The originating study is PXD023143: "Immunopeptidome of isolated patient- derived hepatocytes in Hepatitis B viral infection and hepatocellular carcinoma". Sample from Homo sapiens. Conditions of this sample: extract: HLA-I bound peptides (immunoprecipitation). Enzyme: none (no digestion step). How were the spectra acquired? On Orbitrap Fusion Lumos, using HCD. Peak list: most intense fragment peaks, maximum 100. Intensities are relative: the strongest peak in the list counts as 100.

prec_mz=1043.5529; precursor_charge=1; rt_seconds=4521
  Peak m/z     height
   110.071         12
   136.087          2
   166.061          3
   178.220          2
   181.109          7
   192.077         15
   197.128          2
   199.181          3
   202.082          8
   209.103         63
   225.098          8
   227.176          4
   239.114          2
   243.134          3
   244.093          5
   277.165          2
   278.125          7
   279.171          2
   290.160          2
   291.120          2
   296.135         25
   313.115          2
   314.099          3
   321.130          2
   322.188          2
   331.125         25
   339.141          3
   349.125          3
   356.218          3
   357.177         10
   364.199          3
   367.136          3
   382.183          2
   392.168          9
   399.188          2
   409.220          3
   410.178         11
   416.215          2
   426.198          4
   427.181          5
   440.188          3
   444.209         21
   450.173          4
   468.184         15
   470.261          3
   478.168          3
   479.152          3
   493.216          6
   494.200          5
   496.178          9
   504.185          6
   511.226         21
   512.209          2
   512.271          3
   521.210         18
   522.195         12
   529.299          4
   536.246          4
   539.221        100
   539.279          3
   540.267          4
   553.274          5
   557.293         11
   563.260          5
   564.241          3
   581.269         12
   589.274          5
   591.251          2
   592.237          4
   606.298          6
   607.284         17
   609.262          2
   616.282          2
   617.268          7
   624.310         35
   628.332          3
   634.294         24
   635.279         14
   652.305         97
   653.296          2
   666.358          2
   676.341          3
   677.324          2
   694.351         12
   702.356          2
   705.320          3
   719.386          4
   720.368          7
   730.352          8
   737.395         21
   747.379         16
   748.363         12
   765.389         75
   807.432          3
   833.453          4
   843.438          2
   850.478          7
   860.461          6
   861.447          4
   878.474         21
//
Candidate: AHSNEILIF - 99%
Mods: none; Elemental formula: C48H74N12O14; Theoretical neutral mass: 1042.5447 Da; Precursor mass error: +0.8 ppm; Matched intensity: 73%; Cleavages seen: 7 of 8; Residues the ladder does not order: A1-H2
Fragment matches:
mz,ion
110.071,H immonium
181.109,a(2)
199.181,internal IL-28
202.082,internal SN
209.103,b(2)
225.098,internal HS
227.176,internal IL
243.134,internal EI
244.093,internal NE
279.171,y(2)
296.135,b(3)
313.115,internal SNE-18
321.130,internal HSN-18
331.125,internal SNE
339.141,internal HSN
356.218,internal EIL
357.177,internal NEI
382.183,a(4)
392.168,b(4)-18
410.178,b(4)
444.209,internal SNEI
468.184,internal HSNE
470.261,internal NEIL
511.226,a(5)
521.210,b(5)-18
522.195,b(5)-17
539.221,b(5)
624.310,a(6)
634.294,b(6)-18
635.279,b(6)-17
652.305,b(6)
737.395,a(7)
747.379,b(7)-18
748.363,b(7)-17
765.389,b(7)
850.478,a(8)
860.461,b(8)-18
861.447,b(8)-17
878.474,b(8)